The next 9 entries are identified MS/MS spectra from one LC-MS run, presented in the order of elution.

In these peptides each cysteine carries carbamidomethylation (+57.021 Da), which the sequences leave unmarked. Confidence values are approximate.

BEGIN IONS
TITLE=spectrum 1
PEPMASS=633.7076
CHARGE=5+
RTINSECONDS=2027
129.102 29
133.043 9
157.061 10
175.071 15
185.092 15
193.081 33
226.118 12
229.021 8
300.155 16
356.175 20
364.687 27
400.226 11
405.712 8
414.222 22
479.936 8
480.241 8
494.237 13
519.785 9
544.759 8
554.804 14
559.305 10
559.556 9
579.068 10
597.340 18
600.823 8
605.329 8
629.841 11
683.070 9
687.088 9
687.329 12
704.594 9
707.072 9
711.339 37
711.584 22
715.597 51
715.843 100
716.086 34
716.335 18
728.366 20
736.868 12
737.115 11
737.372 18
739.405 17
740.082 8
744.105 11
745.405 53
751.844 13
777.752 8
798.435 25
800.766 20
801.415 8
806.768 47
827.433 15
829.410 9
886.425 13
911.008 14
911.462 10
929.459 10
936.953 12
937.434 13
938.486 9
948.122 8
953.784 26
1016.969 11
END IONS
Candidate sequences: {"KDRVNDVCTNGQDLIKKNNHHEENISS": 0.90}
Monoisotopic mass: 3163.5065 Da
Intensity explained: 26%
Peak labels: 193.081 (y2), 400.226 (b3), 728.366 (b6), 364.687 (b6²⁺), 827.433 (b7), 414.222 (b7²⁺), 494.237 (b8²⁺), 544.759 (b9²⁺), 751.844 (b13²⁺), 953.784 (b24³⁺), 175.071 (y2-H2O), 226.118 (b2-H2O), 711.339 (b6-NH3), 356.175 (b6-NH3²⁺), 405.712 (b7-NH3²⁺), 133.043 (imm C(cam))

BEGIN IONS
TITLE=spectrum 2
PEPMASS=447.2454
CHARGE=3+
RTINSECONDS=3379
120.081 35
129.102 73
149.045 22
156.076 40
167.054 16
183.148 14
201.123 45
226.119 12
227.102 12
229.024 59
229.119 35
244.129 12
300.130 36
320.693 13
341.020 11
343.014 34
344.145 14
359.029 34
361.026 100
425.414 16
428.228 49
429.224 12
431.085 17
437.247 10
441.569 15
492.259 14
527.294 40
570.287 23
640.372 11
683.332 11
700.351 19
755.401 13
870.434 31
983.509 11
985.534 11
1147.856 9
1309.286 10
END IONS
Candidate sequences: {"KDIIDDLVKSGH": 0.99}
Monoisotopic mass: 1338.7143 Da
Intensity explained: 38%
Peak labels: 156.076 (y1), 300.130 (y3), 428.228 (y4), 527.294 (y5), 640.372 (y6), 320.693 (y6²⁺), 755.401 (y7), 870.434 (y8), 983.509 (y9), 492.259 (y9²⁺), 244.129 (b2), 700.351 (b6), 226.119 (b2-H2O), 227.102 (b2-NH3), 683.332 (b6-NH3), 441.569 (p-NH3³⁺), 344.145 (int IDD)

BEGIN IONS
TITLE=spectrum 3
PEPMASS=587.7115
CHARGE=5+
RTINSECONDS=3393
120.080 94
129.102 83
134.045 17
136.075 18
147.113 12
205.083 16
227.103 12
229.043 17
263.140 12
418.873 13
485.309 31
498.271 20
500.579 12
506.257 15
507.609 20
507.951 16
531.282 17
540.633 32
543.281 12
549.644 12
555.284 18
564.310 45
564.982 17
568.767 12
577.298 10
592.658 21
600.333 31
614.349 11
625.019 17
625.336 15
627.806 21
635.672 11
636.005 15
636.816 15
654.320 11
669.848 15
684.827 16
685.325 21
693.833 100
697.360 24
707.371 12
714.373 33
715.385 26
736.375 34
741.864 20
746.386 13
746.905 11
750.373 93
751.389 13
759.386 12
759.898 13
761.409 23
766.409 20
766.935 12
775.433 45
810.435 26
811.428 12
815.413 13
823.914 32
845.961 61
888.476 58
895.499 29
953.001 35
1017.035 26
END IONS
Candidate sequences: {"KGIIDSTVGEHRQVVAVTGDGTNDGPALK": 0.90}
Monoisotopic mass: 2933.5207 Da
Intensity explained: 31%
Peak labels: 147.113 (y1), 485.309 (y5), 600.333 (y6), 714.373 (y7), 815.413 (y8), 614.349 (b6), 715.385 (b7), 507.609 (b14³⁺), 810.435 (b15²⁺), 540.633 (b15³⁺), 845.961 (b16²⁺), 564.310 (b16³⁺), 895.499 (b17²⁺), 707.371 (b21³⁺), 129.102 (y1-H2O), 697.360 (y7-NH3)

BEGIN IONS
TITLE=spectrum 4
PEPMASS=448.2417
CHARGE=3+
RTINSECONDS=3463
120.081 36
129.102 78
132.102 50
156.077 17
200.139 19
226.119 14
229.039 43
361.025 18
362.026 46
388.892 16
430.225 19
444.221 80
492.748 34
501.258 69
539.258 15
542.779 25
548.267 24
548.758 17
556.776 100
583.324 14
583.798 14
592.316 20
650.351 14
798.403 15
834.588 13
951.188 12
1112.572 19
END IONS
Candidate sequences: {"KADDGRPFPQVI": 0.90}
Monoisotopic mass: 1341.7041 Da
Intensity explained: 42%
Peak labels: 132.102 (y1), 200.139 (b2), 444.221 (b8²⁺), 492.748 (b9²⁺), 556.776 (b10²⁺), 548.267 (b10-NH3²⁺), 226.119 (int PQ), 120.081 (imm F)

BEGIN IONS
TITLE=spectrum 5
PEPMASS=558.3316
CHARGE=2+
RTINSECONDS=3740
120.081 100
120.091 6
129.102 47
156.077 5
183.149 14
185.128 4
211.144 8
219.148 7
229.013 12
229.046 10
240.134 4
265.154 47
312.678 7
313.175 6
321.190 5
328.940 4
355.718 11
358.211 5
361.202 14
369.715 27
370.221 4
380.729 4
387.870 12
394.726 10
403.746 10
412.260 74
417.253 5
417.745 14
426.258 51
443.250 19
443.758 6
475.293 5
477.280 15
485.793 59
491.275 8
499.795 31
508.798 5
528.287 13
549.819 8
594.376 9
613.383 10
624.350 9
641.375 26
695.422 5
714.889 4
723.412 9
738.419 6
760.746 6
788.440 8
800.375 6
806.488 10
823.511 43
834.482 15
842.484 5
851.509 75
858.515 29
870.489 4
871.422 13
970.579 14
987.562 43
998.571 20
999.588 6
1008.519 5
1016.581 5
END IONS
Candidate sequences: {"KENRLPLFV": 0.99}
Monoisotopic mass: 1114.6499 Da
Intensity explained: 60%
Peak labels: 265.154 (y2), 475.293 (y4), 858.515 (y7), 987.562 (y8), 528.287 (b4), 641.375 (b5), 321.190 (b5²⁺), 738.419 (b6), 369.715 (b6²⁺), 851.509 (b7), 426.258 (b7²⁺), 998.571 (b8), 499.795 (b8²⁺), 240.134 (b2-H2O), 624.350 (b5-NH3), 312.678 (b5-NH3²⁺), 361.202 (b6-NH3²⁺), 834.482 (b7-NH3), 417.253 (b7-H2O²⁺), 417.745 (b7-NH3²⁺), 491.275 (b8-NH3²⁺), 823.511 (a7), 970.579 (a8), 549.819 (p-NH3²⁺), 183.149 (int LP-CO), 211.144 (int LP), 358.211 (int PLF), 120.081 (imm F)

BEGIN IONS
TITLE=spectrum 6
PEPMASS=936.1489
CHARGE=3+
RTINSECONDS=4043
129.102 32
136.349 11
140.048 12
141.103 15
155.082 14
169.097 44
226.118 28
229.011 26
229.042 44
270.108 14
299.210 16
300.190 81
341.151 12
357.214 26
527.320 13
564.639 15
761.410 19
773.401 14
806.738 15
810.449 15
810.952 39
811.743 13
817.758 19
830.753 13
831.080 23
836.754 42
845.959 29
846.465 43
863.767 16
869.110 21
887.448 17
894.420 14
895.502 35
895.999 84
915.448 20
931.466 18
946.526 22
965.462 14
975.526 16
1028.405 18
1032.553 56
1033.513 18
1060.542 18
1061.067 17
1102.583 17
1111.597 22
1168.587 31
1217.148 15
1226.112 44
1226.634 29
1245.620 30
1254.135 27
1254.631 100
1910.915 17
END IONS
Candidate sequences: {"KGIIDSTVGEHRQVVAVTGDGTNDGPAL": 0.90}
Monoisotopic mass: 2805.4257 Da
Intensity explained: 42%
Peak labels: 300.190 (y3), 357.214 (y4), 1254.631 (y25²⁺), 836.754 (y25³⁺), 299.210 (b3), 527.320 (b5), 810.449 (b15²⁺), 845.959 (b16²⁺), 895.502 (b17²⁺), 1060.542 (b21²⁺), 1254.135 (b25²⁺), 169.097 (b2-NH3), 141.103 (b3-H2O²⁺), 1102.583 (b22-NH3²⁺), 1245.620 (b25-NH3²⁺), 226.118 (int GPA), 270.108 (int DGP), 846.465 (b16²⁺ iso1)

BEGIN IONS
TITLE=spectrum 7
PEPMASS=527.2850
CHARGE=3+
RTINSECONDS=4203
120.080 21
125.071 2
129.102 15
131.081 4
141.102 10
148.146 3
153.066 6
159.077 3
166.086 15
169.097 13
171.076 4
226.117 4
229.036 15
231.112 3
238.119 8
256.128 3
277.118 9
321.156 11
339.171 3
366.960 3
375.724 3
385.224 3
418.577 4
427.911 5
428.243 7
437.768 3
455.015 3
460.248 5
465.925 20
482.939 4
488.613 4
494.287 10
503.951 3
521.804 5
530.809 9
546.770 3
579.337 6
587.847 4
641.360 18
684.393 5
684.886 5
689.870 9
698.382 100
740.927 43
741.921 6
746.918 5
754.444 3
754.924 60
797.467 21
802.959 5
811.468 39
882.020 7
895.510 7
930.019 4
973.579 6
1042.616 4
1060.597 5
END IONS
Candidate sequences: {"KLTFREVVSPQEF": 0.90}
Monoisotopic mass: 1578.8406 Da
Intensity explained: 12%
Peak labels: 166.086 (y1), 973.579 (b8), 530.809 (b9²⁺), 579.337 (b10²⁺), 277.118 (y2-H2O), 521.804 (b9-H2O²⁺), 120.080 (imm F)

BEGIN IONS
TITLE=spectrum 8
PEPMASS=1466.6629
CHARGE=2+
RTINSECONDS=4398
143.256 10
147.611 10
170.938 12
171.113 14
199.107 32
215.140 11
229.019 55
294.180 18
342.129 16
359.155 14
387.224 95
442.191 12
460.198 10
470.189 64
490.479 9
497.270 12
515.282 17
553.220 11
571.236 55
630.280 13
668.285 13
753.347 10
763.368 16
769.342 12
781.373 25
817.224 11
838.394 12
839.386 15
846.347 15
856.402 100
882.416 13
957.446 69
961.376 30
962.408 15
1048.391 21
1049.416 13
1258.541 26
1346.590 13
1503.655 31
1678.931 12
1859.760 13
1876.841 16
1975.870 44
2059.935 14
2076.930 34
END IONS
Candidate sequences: {"KEEGDASEDSPLSSASSQAVTPDEQPTLG": 0.90}
Monoisotopic mass: 2931.3105 Da
Intensity explained: 64%
Peak labels: 387.224 (y4), 515.282 (y5), 856.402 (y8), 957.446 (y9), 630.280 (b6), 846.347 (b8), 961.376 (b9), 1048.391 (b10), 1258.541 (b12), 1503.655 (b15), 1975.870 (b20), 2076.930 (b21), 171.113 (y2-H2O), 497.270 (y5-H2O), 838.394 (y8-H2O), 839.386 (y8-NH3), 1859.760 (b19-NH3), 199.107 (int TP), 215.140 (int TL), 342.129 (int PDE), 470.189 (int PDEQ), 668.285 (int PDEQPT)

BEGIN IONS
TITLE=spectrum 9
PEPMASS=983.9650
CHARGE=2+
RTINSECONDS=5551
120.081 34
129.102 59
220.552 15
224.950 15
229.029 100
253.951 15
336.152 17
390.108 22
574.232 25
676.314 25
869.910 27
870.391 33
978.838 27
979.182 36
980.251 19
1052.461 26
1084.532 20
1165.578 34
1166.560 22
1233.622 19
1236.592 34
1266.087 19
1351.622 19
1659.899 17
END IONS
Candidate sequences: {"KFLDGNEM[Oxidation]TLADCNLLP": 0.90}
Monoisotopic mass: 1965.9176 Da
Intensity explained: 20%
Peak labels: 1236.592 (b11), 1351.622 (b12), 676.314 (b12²⁺), 390.108 (int DCN), 120.081 (imm F)

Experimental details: In terms of species, the sample is from Homo sapiens. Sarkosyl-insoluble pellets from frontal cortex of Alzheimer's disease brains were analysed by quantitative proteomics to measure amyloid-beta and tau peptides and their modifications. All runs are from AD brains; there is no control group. 1% sarkosyl extraction of frontal cortex, 100,000g pellet, trypsin or Lys-N digestion, stable isotope labelled standards, label-free LC-MS/MS on Orbitrap. The sample: material: frontal cortex; clinical group: Alzheimer's disease. Digestion protease: Lys-N. Precursors were fragmented using HCD; instrument: Orbitrap Eclipse.